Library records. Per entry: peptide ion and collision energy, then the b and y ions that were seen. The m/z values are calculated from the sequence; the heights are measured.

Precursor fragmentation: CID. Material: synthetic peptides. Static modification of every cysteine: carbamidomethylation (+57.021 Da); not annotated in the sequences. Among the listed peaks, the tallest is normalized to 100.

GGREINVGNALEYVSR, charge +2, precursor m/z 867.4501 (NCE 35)
m/z = 262.151 | intensity = 4 | id = y2
m/z = 271.151 | intensity = 5 | id = b3
m/z = 361.219 | intensity = 5 | id = y3
m/z = 400.194 | intensity = 9 | id = b4
m/z = 476.248 | intensity = 4 | id = y8^2
m/z = 484.749 | intensity = 10 | id = b10^2
m/z = 513.278 | intensity = 7 | id = b5
m/z = 524.283 | intensity = 69 | id = y4
m/z = 541.291 | intensity = 1 | id = b11^2
m/z = 605.812 | intensity = 4 | id = b12^2
m/z = 611.315 | intensity = 2 | id = y11^2
m/z = 627.321 | intensity = 17 | id = b6
m/z = 653.325 | intensity = 16 | id = y5
m/z = 687.344 | intensity = 3 | id = b13^2
m/z = 726.389 | intensity = 14 | id = b7
m/z = 732.378 | intensity = 1 | id = y13^2
m/z = 736.878 | intensity = 2 | id = b14^2
m/z = 766.409 | intensity = 15 | id = y6
m/z = 780.394 | intensity = 2 | id = b15^2
m/z = 783.411 | intensity = 7 | id = b8
m/z = 810.429 | intensity = 10 | id = y14^2
m/z = 837.446 | intensity = 34 | id = y7
m/z = 838.939 | intensity = 8 | id = y15^2
m/z = 897.454 | intensity = 13 | id = b9
m/z = 951.489 | intensity = 16 | id = y8
m/z = 968.491 | intensity = 15 | id = b10
m/z = 1008.511 | intensity = 100 | id = y9
m/z = 1081.575 | intensity = 18 | id = b11
m/z = 1107.579 | intensity = 37 | id = y10
m/z = 1210.617 | intensity = 95 | id = b12
m/z = 1221.622 | intensity = 52 | id = y11
m/z = 1334.706 | intensity = 31 | id = y12
m/z = 1373.681 | intensity = 17 | id = b13
m/z = 1463.749 | intensity = 26 | id = y13
m/z = 1472.749 | intensity = 13 | id = b14
m/z = 1559.781 | intensity = 21 | id = b15

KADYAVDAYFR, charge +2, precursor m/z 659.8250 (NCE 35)
m/z = 200.139 | intensity = 4 | id = b2
m/z = 315.166 | intensity = 19 | id = b3
m/z = 322.187 | intensity = 5 | id = y2
m/z = 417.703 | intensity = 2 | id = b8^2
m/z = 421.214 | intensity = 3 | id = y7^2
m/z = 478.230 | intensity = 10 | id = b4
m/z = 485.251 | intensity = 11 | id = y3
m/z = 502.745 | intensity = 2 | id = y8^2
m/z = 549.267 | intensity = 16 | id = b5
m/z = 556.288 | intensity = 100 | id = y4
m/z = 560.259 | intensity = 1 | id = y9^2
m/z = 572.769 | intensity = 1 | id = b10^2
m/z = 595.777 | intensity = 3 | id = y10^2
m/z = 648.335 | intensity = 21 | id = b6
m/z = 671.315 | intensity = 51 | id = y5
m/z = 763.362 | intensity = 60 | id = b7
m/z = 770.383 | intensity = 58 | id = y6
m/z = 834.399 | intensity = 7 | id = b8
m/z = 841.420 | intensity = 77 | id = y7
m/z = 997.463 | intensity = 7 | id = b9
m/z = 1004.484 | intensity = 84 | id = y8
m/z = 1119.510 | intensity = 67 | id = y9
m/z = 1144.531 | intensity = 9 | id = b10
m/z = 1190.548 | intensity = 83 | id = y10

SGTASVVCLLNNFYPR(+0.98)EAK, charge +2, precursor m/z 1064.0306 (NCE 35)
m/z = 347.193 | intensity = 6 | id = y3
m/z = 504.278 | intensity = 3 | id = y4
m/z = 601.330 | intensity = 100 | id = y5
m/z = 602.314 | intensity = 34 | id = b7
m/z = 762.345 | intensity = 2 | id = b8
m/z = 763.377 | intensity = 2 | id = y12^2
m/z = 764.394 | intensity = 35 | id = y6
m/z = 812.911 | intensity = 1 | id = y13^2
m/z = 875.429 | intensity = 3 | id = b9
m/z = 890.938 | intensity = 1 | id = b16^2
m/z = 911.462 | intensity = 10 | id = y7
m/z = 941.480 | intensity = 3 | id = y16^2
m/z = 988.513 | intensity = 10 | id = b10
m/z = 990.978 | intensity = 2 | id = b18^2
m/z = 1020.515 | intensity = 3 | id = y18^2
m/z = 1025.505 | intensity = 22 | id = y8
m/z = 1102.556 | intensity = 5 | id = b11
m/z = 1139.548 | intensity = 24 | id = y9
m/z = 1216.599 | intensity = 5 | id = b12
m/z = 1252.632 | intensity = 15 | id = y10
m/z = 1363.667 | intensity = 17 | id = b13
m/z = 1365.716 | intensity = 10 | id = y11
m/z = 1525.747 | intensity = 13 | id = y12
m/z = 1526.731 | intensity = 64 | id = b14
m/z = 1624.815 | intensity = 8 | id = y13
m/z = 1780.869 | intensity = 4 | id = b16
m/z = 1810.916 | intensity = 1 | id = y15
m/z = 1909.911 | intensity = 6 | id = b17

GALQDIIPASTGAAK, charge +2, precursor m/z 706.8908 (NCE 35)
m/z = 218.150 | intensity = 3 | id = y2
m/z = 242.150 | intensity = 7 | id = b3
m/z = 289.187 | intensity = 2 | id = y3
m/z = 346.208 | intensity = 5 | id = y4
m/z = 351.693 | intensity = 2 | id = y8^2
m/z = 370.208 | intensity = 9 | id = b4
m/z = 447.256 | intensity = 7 | id = y5
m/z = 485.235 | intensity = 21 | id = b5
m/z = 522.290 | intensity = 1 | id = y11^2
m/z = 534.288 | intensity = 14 | id = y6
m/z = 586.320 | intensity = 17 | id = y12^2
m/z = 598.320 | intensity = 58 | id = b6
m/z = 605.325 | intensity = 5 | id = y7
m/z = 642.862 | intensity = 19 | id = y13^2
m/z = 678.380 | intensity = 12 | id = y14^2
m/z = 702.378 | intensity = 30 | id = y8
m/z = 711.404 | intensity = 1 | id = b7
m/z = 808.456 | intensity = 2 | id = b8
m/z = 815.462 | intensity = 100 | id = y9
m/z = 879.493 | intensity = 6 | id = b9
m/z = 928.546 | intensity = 26 | id = y10
m/z = 966.525 | intensity = 4 | id = b10
m/z = 1043.573 | intensity = 41 | id = y11
m/z = 1067.573 | intensity = 3 | id = b11
m/z = 1124.595 | intensity = 1 | id = b12
m/z = 1171.632 | intensity = 4 | id = y12
m/z = 1195.632 | intensity = 4 | id = b13
m/z = 1266.669 | intensity = 4 | id = b14
m/z = 1284.716 | intensity = 1 | id = y13

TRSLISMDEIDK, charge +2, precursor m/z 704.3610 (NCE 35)
m/z = 258.156 | intensity = 5 | id = b2
m/z = 262.140 | intensity = 25 | id = y2
m/z = 345.188 | intensity = 2 | id = b3
m/z = 375.224 | intensity = 17 | id = y3
m/z = 375.671 | intensity = 2 | id = y6^2
m/z = 458.272 | intensity = 7 | id = b4
m/z = 504.266 | intensity = 48 | id = y4
m/z = 517.253 | intensity = 4 | id = b9^2
m/z = 532.271 | intensity = 2 | id = y9^2
m/z = 571.356 | intensity = 37 | id = b5
m/z = 573.795 | intensity = 2 | id = b10^2
m/z = 575.787 | intensity = 16 | id = y10^2
m/z = 619.293 | intensity = 13 | id = y5
m/z = 631.308 | intensity = 1 | id = b11^2
m/z = 653.837 | intensity = 4 | id = y11^2
m/z = 658.388 | intensity = 11 | id = b6
m/z = 750.334 | intensity = 7 | id = y6
m/z = 789.429 | intensity = 15 | id = b7
m/z = 837.366 | intensity = 33 | id = y7
m/z = 904.456 | intensity = 100 | id = b8
m/z = 950.450 | intensity = 9 | id = y8
m/z = 1033.498 | intensity = 84 | id = b9
m/z = 1063.534 | intensity = 4 | id = y9
m/z = 1146.582 | intensity = 69 | id = b10
m/z = 1150.566 | intensity = 21 | id = y10
m/z = 1261.609 | intensity = 88 | id = b11

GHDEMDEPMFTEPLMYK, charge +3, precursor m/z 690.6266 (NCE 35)
m/z = 277.654 | intensity = 1 | id = y4^2
m/z = 310.176 | intensity = 20 | id = y2
m/z = 326.180 | intensity = 4 | id = y5^2
m/z = 343.116 | intensity = 2 | id = b6^2
m/z = 407.637 | intensity = 2 | id = b7^2
m/z = 439.157 | intensity = 2 | id = b4
m/z = 441.217 | intensity = 14 | id = y3
m/z = 456.164 | intensity = 17 | id = b8^2
m/z = 514.760 | intensity = 34 | id = y8^2
m/z = 521.684 | intensity = 26 | id = b9^2
m/z = 554.301 | intensity = 2 | id = y4
m/z = 570.198 | intensity = 4 | id = b5
m/z = 580.280 | intensity = 2 | id = y9^2
m/z = 595.218 | intensity = 51 | id = b10^2
m/z = 628.806 | intensity = 63 | id = y10^2
m/z = 645.742 | intensity = 51 | id = b11^2
m/z = 651.353 | intensity = 72 | id = y5
m/z = 685.225 | intensity = 1 | id = b6
m/z = 710.263 | intensity = 56 | id = b12^2
m/z = 750.841 | intensity = 1 | id = y12^2
m/z = 758.790 | intensity = 3 | id = b13^2
m/z = 780.396 | intensity = 33 | id = y6
m/z = 814.267 | intensity = 51 | id = b7
m/z = 815.332 | intensity = 34 | id = b14^2
m/z = 816.361 | intensity = 5 | id = y13^2
m/z = 880.852 | intensity = 22 | id = b15^2
m/z = 881.444 | intensity = 100 | id = y7
m/z = 911.320 | intensity = 4 | id = b8
m/z = 962.384 | intensity = 28 | id = b16^2
m/z = 1006.926 | intensity = 1 | id = y16^2
m/z = 1028.512 | intensity = 33 | id = y8
m/z = 1042.360 | intensity = 23 | id = b9
m/z = 1159.553 | intensity = 5 | id = y9
m/z = 1189.429 | intensity = 4 | id = b10
m/z = 1256.605 | intensity = 2 | id = y10
m/z = 1290.477 | intensity = 1 | id = b11

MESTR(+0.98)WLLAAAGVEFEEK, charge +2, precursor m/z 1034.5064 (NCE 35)
m/z = 405.198 | intensity = 4 | id = y3
m/z = 449.170 | intensity = 2 | id = b4
m/z = 552.266 | intensity = 12 | id = y4
m/z = 606.255 | intensity = 3 | id = b5
m/z = 638.843 | intensity = 2 | id = y12^2
m/z = 681.309 | intensity = 37 | id = y5
m/z = 780.377 | intensity = 11 | id = y6
m/z = 792.334 | intensity = 6 | id = b6
m/z = 810.425 | intensity = 3 | id = y14^2
m/z = 837.399 | intensity = 100 | id = y7
m/z = 904.465 | intensity = 4 | id = y16^2
m/z = 905.419 | intensity = 17 | id = b7
m/z = 908.436 | intensity = 93 | id = y8
m/z = 961.454 | intensity = 4 | id = b17^2
m/z = 979.473 | intensity = 96 | id = y9
m/z = 1018.503 | intensity = 20 | id = b8
m/z = 1050.510 | intensity = 57 | id = y10
m/z = 1089.540 | intensity = 24 | id = b9
m/z = 1160.577 | intensity = 25 | id = b10
m/z = 1163.594 | intensity = 49 | id = y11
m/z = 1231.614 | intensity = 35 | id = b11
m/z = 1276.678 | intensity = 19 | id = y12
m/z = 1288.635 | intensity = 5 | id = b12
m/z = 1387.704 | intensity = 14 | id = b13
m/z = 1462.758 | intensity = 32 | id = y13
m/z = 1516.746 | intensity = 5 | id = b14
m/z = 1619.843 | intensity = 3 | id = y14
m/z = 1663.815 | intensity = 2 | id = b15
m/z = 1792.857 | intensity = 4 | id = b16
m/z = 1921.900 | intensity = 1 | id = b17

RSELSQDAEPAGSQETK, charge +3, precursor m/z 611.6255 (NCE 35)
m/z = 248.160 | intensity = 3 | id = y2
m/z = 287.153 | intensity = 1 | id = b5^2
m/z = 373.183 | intensity = 2 | id = b3
m/z = 377.203 | intensity = 2 | id = y3
m/z = 408.696 | intensity = 97 | id = b7^2
m/z = 444.215 | intensity = 14 | id = b8^2
m/z = 473.727 | intensity = 7 | id = y9^2
m/z = 486.267 | intensity = 6 | id = b4
m/z = 505.262 | intensity = 2 | id = y4
m/z = 508.736 | intensity = 100 | id = b9^2
m/z = 557.262 | intensity = 7 | id = b10^2
m/z = 566.759 | intensity = 5 | id = y11^2
m/z = 592.294 | intensity = 14 | id = y5
m/z = 621.291 | intensity = 2 | id = b12^2
m/z = 630.789 | intensity = 2 | id = y12^2
m/z = 649.315 | intensity = 12 | id = y6
m/z = 664.807 | intensity = 3 | id = b13^2
m/z = 701.358 | intensity = 3 | id = b6
m/z = 720.352 | intensity = 6 | id = y7
m/z = 728.837 | intensity = 2 | id = b14^2
m/z = 730.847 | intensity = 2 | id = y14^2
m/z = 793.358 | intensity = 7 | id = b15^2
m/z = 795.368 | intensity = 2 | id = y15^2
m/z = 816.385 | intensity = 5 | id = b7
m/z = 817.405 | intensity = 86 | id = y8
m/z = 838.884 | intensity = 2 | id = y16^2
m/z = 843.882 | intensity = 9 | id = b16^2
m/z = 887.422 | intensity = 7 | id = b8
m/z = 946.448 | intensity = 5 | id = y9
m/z = 1016.464 | intensity = 38 | id = b9
m/z = 1017.485 | intensity = 37 | id = y10

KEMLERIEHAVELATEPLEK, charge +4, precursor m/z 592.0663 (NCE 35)
m/z = 243.650 | intensity = 3 | id = y4^2
m/z = 258.145 | intensity = 1 | id = b2
m/z = 276.155 | intensity = 1 | id = y2
m/z = 358.695 | intensity = 4 | id = y6^2
m/z = 389.239 | intensity = 4 | id = y3
m/z = 394.210 | intensity = 5 | id = b6^2
m/z = 413.217 | intensity = 12 | id = b10^3
m/z = 446.242 | intensity = 24 | id = y12^3
m/z = 450.752 | intensity = 6 | id = b7^2
m/z = 486.292 | intensity = 29 | id = y4
m/z = 489.254 | intensity = 77 | id = b12^3
m/z = 502.269 | intensity = 2 | id = b4
m/z = 515.277 | intensity = 7 | id = y9^2
m/z = 526.948 | intensity = 88 | id = b13^3
m/z = 550.628 | intensity = 70 | id = b14^3
m/z = 564.811 | intensity = 10 | id = y10^2
m/z = 578.984 | intensity = 9 | id = y15^3
m/z = 583.803 | intensity = 100 | id = b9^2
m/z = 584.310 | intensity = 15 | id = b15^3
m/z = 615.335 | intensity = 15 | id = y5
m/z = 619.322 | intensity = 31 | id = b10^2
m/z = 621.999 | intensity = 2 | id = y16^3
m/z = 627.324 | intensity = 9 | id = b16^3
m/z = 631.312 | intensity = 1 | id = b5
m/z = 659.693 | intensity = 3 | id = y17^3
m/z = 668.856 | intensity = 36 | id = b11^2
m/z = 697.370 | intensity = 4 | id = b18^3
m/z = 703.373 | intensity = 3 | id = y18^3
m/z = 716.383 | intensity = 60 | id = y6
m/z = 733.380 | intensity = 63 | id = y13^2
m/z = 740.384 | intensity = 23 | id = b19^3
m/z = 746.388 | intensity = 9 | id = y19^3
m/z = 787.420 | intensity = 35 | id = y7
m/z = 789.919 | intensity = 19 | id = b13^2
m/z = 825.438 | intensity = 20 | id = b14^2
m/z = 867.973 | intensity = 2 | id = y15^2
m/z = 875.961 | intensity = 2 | id = b15^2
m/z = 900.504 | intensity = 9 | id = y8
m/z = 932.494 | intensity = 1 | id = y16^2
m/z = 940.483 | intensity = 3 | id = b16^2
m/z = 1029.546 | intensity = 10 | id = y9